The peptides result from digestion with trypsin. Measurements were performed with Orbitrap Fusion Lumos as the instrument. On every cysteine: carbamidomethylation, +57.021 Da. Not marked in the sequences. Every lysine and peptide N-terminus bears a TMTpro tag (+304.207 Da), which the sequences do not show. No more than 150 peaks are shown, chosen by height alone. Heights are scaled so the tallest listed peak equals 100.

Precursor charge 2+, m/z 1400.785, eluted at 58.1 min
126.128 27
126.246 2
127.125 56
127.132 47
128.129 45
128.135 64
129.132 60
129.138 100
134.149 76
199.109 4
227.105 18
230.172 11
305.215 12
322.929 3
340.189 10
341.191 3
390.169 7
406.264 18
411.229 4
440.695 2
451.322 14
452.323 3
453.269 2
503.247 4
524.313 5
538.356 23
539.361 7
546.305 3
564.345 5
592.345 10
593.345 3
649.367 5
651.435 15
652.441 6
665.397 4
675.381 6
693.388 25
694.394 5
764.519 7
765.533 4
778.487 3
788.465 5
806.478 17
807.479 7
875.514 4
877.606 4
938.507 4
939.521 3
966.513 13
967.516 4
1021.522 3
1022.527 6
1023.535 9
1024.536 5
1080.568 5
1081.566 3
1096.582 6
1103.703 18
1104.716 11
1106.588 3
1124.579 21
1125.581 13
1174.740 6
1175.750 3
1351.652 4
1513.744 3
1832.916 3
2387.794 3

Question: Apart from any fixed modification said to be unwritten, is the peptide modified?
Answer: Modifications to report: none.

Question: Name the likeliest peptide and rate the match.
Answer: {"TWTLCGTPEYLAPEIILSK": "confident"}

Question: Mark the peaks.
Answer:
| m/z | ion |
|---|---|
| 129.138 | tag reporter |
| 134.149 | tag reporter |
| 128.135 | tag reporter |
| 129.132 | tag reporter |
| 127.125 | tag reporter |
| 127.132 | tag reporter |
| 128.129 | tag reporter |
| 126.128 | tag reporter |
| 693.388 | b3+ |
| 538.356 | y2+ |
| 1124.579 | b7+ |
| 227.105 | internal-PE |
| 1103.703 | y7+ |
| 406.264 | b1+ |
| 806.478 | b4+ |
| 651.435 | y3+ |
| 451.322 | y1+ |
| 966.513 | b5+ |
| 1125.581 | b7+ M+1 |
| 305.215 | tag ion |
| 1104.716 | y7+ M+1 |
| 340.189 | internal-PEI |
| 592.345 | b2+ |
| 1023.535 | b6+ |
| 807.479 | b4+ M+1 |
| 764.519 | y4+ |
| 539.361 | y2+ M+1 |
| 390.169 | internal-PEY |
| 652.441 | y3+ M+1 |
| 1096.582 | a7+ |
| 675.381 | b3-H2O+ |
| 1174.740 | y8+ |
| 694.394 | b3+ M+1 |
| 1024.536 | b6+ M+1 |
| 788.465 | b4-H2O+ |
| 564.345 | a2+ |
| 967.516 | b5+ M+1 |
| 411.229 | internal-LAPE |
| 877.606 | y5+ |
| 199.109 | internal-TP |
| 665.397 | a3+ |
| 778.487 | a4+ |
| 341.191 | internal-PEI M+1 |
| 1175.750 | y8+ M+1 |
| 593.345 | b2+ M+1 |
| 452.323 | y1+ M+1 |
| 1513.744 | b10+ |

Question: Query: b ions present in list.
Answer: b1, b2, b3, b4, b5, b6, b7 and b10.

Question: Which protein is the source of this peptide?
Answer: cAMP-dependent protein kinase catalytic subunit alpha (Prkaca, P05132), residues 196 to 214; the same sequence is also encoded elsewhere (other genes: 1).

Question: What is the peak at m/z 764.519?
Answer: Identity of m/z 764.519: y4+ - the last 4 residues (ILSK), charge 1+.